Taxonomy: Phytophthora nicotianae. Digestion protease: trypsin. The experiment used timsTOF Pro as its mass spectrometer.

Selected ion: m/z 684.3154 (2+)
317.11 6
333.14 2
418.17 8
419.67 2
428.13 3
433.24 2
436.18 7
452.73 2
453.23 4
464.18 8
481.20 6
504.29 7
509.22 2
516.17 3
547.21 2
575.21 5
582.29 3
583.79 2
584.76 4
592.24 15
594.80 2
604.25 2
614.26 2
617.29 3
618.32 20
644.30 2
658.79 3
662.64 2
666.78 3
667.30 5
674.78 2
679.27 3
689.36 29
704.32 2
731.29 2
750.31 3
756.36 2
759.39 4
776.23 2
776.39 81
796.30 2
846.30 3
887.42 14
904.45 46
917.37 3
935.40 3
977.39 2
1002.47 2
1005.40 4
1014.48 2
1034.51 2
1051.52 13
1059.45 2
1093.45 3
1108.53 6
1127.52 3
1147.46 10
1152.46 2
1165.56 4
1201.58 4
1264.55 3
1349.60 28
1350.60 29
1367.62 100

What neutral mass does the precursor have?
The value is 1366.616 Da, the product of (m/z − 1.00728) and 2.

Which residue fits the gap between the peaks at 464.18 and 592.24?
They sit 128.06 apart, and that matches glutamine (Q) (residue mass 128.06).

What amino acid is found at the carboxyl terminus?
K, that is, lysine.

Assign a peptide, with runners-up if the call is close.
SDGGFQSANASAGAK
Confidence: near certain
Alternative assignments: n/a

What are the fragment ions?
* 317.11 = b_4
* 433.24 = y_5
* 436.18 = a_5
* 452.73 = y_10(2+)
* 464.18 = b_5
* 504.29 = y_6
* 575.21 = b_6-NH3
* 592.24 = b_6
* 618.32 = y_7
* 679.27 = b_7
* 689.36 = y_8
* 750.31 = b_8
* 776.39 = y_9
* 887.42 = y_10-NH3
* 904.45 = y_10
* 917.37 = b_10-H2O
* 935.40 = b_10
* 1005.40 = b_11-NH3
* 1034.51 = y_11-NH3
* 1051.52 = y_11
* 1093.45 = b_12
* 1108.53 = y_12
* 1165.56 = y_13
* 1367.62 = p

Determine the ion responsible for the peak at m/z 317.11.
m/z 317.11 is identified as b_4, representing the first 4 residues (SDGG), charge 1+.

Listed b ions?
b4, b5, b6, b7, b8, b10 and b12.

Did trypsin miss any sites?
Zero.

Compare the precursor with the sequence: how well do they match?
Referenced to the computed m/z of 684.3129, the error is +3.6 ppm.